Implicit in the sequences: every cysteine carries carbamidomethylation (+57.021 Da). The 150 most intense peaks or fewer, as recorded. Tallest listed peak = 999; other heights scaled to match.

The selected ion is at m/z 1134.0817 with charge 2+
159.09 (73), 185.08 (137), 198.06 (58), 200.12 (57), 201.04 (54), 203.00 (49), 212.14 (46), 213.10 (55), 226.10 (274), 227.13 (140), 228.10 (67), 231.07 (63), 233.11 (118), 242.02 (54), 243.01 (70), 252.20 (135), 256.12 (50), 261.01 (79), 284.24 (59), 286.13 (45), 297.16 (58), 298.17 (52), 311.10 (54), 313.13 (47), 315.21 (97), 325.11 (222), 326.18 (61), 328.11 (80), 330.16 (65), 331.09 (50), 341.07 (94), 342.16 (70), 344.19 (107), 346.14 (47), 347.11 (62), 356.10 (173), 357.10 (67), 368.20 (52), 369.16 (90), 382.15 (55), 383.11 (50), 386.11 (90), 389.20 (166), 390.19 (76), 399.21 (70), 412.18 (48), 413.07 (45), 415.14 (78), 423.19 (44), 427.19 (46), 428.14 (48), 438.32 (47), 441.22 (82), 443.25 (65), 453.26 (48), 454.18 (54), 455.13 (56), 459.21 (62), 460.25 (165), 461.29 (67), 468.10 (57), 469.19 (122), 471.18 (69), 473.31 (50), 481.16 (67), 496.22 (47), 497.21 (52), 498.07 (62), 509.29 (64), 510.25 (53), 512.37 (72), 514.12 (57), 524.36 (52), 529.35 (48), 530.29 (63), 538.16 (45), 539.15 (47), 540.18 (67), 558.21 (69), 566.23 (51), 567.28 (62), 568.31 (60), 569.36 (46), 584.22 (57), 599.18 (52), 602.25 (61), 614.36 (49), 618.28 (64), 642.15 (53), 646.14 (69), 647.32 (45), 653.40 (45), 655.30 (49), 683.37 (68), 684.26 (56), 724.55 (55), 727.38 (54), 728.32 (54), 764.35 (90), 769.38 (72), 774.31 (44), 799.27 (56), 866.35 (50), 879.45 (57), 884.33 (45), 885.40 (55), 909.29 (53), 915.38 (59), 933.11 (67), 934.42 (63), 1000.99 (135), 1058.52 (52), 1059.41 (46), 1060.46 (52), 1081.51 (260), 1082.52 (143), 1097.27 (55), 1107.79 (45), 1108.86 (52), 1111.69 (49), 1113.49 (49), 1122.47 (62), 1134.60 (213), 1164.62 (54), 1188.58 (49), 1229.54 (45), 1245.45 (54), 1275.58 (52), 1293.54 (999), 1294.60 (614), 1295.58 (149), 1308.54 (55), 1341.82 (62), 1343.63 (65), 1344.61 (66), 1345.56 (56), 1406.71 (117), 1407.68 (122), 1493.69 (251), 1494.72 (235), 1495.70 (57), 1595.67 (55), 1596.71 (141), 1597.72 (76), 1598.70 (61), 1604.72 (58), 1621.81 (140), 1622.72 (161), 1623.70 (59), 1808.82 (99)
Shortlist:
1. FIQAWQSLPDFGISYVMVR[+10.0083] (very strong, 99%)
Elemental formula: C101[13C]6H157N21[15N]4O27S
Theoretical neutral mass: 2266.1484 Da
Share of listed intensity explained: 34%
Source protein: Fermitin family homolog 3 (FERMT3, Q86UX7)
Protein positions: 543-561
Neutral mass: 2266.149 Da
Peak identities:
159.09	imm W
185.08	y1
233.11	a2
284.24	y2
389.20	b3
415.14	y3
443.25	b4-NH3
460.25	b4
461.29	b4 isotope
496.22	y4-H2O
497.21	y4-NH3
618.28	a5
764.35	y6
774.31	b6
934.42	y8
1081.51	y9
1082.52	y9 isotope
1275.58	y11-H2O
1293.54	y11
1294.60	y11 isotope
1406.71	y12
1407.68	y12 isotope
1493.69	y13
1494.72	y13 isotope
1621.81	y14
1622.72	y14 isotope

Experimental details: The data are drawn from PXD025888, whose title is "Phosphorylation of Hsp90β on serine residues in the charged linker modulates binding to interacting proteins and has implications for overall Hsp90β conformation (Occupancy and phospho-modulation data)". Material from Homo sapiens was analysed. Spectrometer: Orbitrap Fusion. The fragment scans are low resolution (about ±0.5 m/z).